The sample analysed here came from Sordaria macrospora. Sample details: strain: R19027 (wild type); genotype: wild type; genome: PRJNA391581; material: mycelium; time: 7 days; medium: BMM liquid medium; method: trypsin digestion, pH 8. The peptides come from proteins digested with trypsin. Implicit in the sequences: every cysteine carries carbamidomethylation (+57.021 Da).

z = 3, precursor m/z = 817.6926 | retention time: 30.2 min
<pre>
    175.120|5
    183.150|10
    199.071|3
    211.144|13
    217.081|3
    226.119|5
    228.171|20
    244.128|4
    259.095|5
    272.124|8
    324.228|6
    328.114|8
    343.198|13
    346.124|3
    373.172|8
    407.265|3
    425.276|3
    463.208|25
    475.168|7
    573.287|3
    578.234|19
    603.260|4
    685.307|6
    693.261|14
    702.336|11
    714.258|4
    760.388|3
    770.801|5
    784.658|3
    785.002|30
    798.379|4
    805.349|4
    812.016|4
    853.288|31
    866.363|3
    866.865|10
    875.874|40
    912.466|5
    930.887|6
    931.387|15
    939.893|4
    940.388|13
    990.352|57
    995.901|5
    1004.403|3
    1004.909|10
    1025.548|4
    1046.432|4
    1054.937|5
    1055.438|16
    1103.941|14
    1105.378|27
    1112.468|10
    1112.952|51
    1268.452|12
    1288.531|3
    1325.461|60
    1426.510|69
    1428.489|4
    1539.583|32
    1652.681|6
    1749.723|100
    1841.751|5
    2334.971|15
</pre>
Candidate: VKDTEEPLLTGYDHCDDCQR (0.99)
Elemental formula: C100H155N29O39S2 | Intensity explained: 73% | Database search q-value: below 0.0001 | Protein: CENP-V/GFA domain-containing protein (SMACR_06573, A0A8S8ZSD7) | Residues: 16-35 | Protein's organism: Sordaria macrospora | Specificity: one end was not made by the enzyme
Peak identities:
<pre>
    175.120|5 <y1>
    183.150|10 <unknown>
    199.071|3 <internal-DT-18>
    211.144|13 <b2-17>
    217.081|3 <internal-DT>
    226.119|5 <unknown>
    228.171|20 <b2>
    244.128|4 <internal-KD>
    259.095|5 <internal-EE>
    272.124|8 <unknown>
    324.228|6 <internal-PLL>
    328.114|8 <internal-DTE-18>
    343.198|13 <b3>
    346.124|3 <internal-DTE>
    373.172|8 <unknown>
    407.265|3 <unknown>
    425.276|3 <internal-PLLT>
    463.208|25 <y3>
    475.168|7 <internal-DTEE>
    573.287|3 <b5>
    578.234|19 <y4>
    603.260|4 <unknown>
    685.307|6 <b6-17>
    693.261|14 <y5>
    702.336|11 <b6>
    714.258|4 <unknown>
    760.388|3 <unknown>
    770.801|5 <unknown>
    784.658|3 <unknown>
    785.002|30 <unknown>
    798.379|4 <unknown>
    805.349|4 <unknown>
    812.016|4 <p-17(3+)>
    853.288|31 <y6>
    866.363|3 <y14-18(2+)>
    866.865|10 <y14-17(2+)>
    875.874|40 <unknown>
    912.466|5 <b8>
    930.887|6 <y15-18(2+)>
    931.387|15 <y15-17(2+)>
    939.893|4 <y15(2+)>
    940.388|13 <unknown>
    990.352|57 <y7>
    995.901|5 <y16-17(2+)>
    1004.403|3 <y16(2+)>
    1004.909|10 <unknown>
    1025.548|4 <b9>
    1046.432|4 <y17-17(2+)>
    1054.937|5 <y17(2+)>
    1055.438|16 <unknown>
    1103.941|14 <y18-17(2+)>
    1105.378|27 <y8>
    1112.468|10 <unknown>
    1112.952|51 <unknown>
    1268.452|12 <y9>
    1288.531|3 <unknown>
    1325.461|60 <y10>
    1426.510|69 <y11>
    1428.489|4 <unknown>
    1539.583|32 <y12>
    1652.681|6 <y13>
    1749.723|100 <y14>
    1841.751|5 <unknown>
    2334.971|15 <y19-17>
</pre>